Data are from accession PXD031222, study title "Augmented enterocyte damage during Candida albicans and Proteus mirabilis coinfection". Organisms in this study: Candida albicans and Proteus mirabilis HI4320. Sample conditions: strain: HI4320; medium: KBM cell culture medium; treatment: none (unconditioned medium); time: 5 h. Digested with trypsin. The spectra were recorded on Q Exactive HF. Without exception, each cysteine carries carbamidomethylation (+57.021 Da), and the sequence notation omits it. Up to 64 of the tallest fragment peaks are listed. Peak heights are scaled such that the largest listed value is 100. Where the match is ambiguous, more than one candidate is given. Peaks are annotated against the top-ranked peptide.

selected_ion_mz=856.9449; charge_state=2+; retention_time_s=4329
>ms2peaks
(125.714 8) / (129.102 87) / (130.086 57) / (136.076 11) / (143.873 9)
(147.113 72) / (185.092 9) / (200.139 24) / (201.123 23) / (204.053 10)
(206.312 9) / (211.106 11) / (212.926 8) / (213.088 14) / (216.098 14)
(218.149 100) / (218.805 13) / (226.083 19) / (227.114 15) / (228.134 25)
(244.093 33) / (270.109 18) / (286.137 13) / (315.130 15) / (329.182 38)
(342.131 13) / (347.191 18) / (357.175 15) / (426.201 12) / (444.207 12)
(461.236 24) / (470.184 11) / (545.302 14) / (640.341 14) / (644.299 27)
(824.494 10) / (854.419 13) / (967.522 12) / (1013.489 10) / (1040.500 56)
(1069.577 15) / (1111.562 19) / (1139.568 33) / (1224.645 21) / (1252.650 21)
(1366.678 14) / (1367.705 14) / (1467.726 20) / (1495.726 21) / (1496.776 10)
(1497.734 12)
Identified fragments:
129.102 y1-H2O
130.086 y1-NH3
147.113 y1
200.139 y2-H2O
201.123 y2-NH3
216.098 NE-CO internal
218.149 y2
226.083 NE-H2O internal
228.134 LN internal
244.093 NE internal
286.137 b3
315.130 NEA internal
329.182 y3-H2O
347.191 y3
357.175 LNE internal
444.207 y4-NH3
461.236 y4
470.184 b5-H2O
644.299 b6
1040.500 b10
1069.577 y10
1139.568 b11
1252.650 b12
1366.678 b13
1495.726 b14
Possible identities:
#1 GDLDSRPIGEVLNEAK (99%)
Mods: none
Monoisotopic mass: 1711.8741 Da
Error: +0.7 ppm
Share of listed intensity explained: 71%
Protein: Ribosomal protein uS12 methylthiotransferase RimO (rimO, B4F137)
Location: 164-179
Taxon: Proteus mirabilis
Order not fixed by the main ion series: G1-L3, D4-R6, P7-E10